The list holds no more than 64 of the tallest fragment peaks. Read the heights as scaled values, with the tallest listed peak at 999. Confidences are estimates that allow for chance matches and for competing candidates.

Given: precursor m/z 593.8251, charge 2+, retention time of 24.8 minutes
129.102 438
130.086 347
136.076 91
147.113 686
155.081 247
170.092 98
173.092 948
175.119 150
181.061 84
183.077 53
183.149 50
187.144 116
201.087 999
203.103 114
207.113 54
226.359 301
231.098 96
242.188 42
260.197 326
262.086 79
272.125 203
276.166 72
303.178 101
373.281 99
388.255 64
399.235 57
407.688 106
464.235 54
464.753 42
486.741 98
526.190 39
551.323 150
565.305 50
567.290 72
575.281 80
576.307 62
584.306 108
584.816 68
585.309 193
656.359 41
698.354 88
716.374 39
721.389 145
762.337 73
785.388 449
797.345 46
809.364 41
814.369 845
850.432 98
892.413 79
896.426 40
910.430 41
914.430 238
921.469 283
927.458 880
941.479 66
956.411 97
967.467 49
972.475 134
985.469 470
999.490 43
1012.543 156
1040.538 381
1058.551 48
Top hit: RLEGENDLLK
Conf.: near certain
Chemical formula: C50H87N15O18 | Theoretical neutral mass: 1185.6354 Da | Intensity explained: 39% | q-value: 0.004 | Protein: Calcium-binding and coiled-coil domain-containing protein 2 (CALCOCO2, Q13137) | Protein positions: 330-339 | Protein's organism: Homo sapiens | Precursor neutral mass: 1185.636 Da | Cleavage: one end was not made by the enzyme
Fragment annotation:
129.102,y1-H2O
130.086,y1-NH3
147.113,y1
242.188,y2-H2O
260.197,y2
373.281,y3
399.235,b3
407.688,b7(2+)
464.235,b8(2+)
567.290,b5-H2O
584.816,p-H2O(2+)
797.345,b7-NH3
814.369,b7
910.430,b8-NH3
927.458,b8
1012.543,a9
1040.538,b9

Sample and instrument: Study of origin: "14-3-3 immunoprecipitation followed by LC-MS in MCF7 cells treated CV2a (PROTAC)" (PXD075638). The specimen is from Homo sapiens. Experimental condition: strain: MCF7; material: cells; extract: pan-14-3-3 immunoprecipitation. The digest was prepared with trypsin. Fragmentation by HCD; spectra measured on Orbitrap Exploris 480.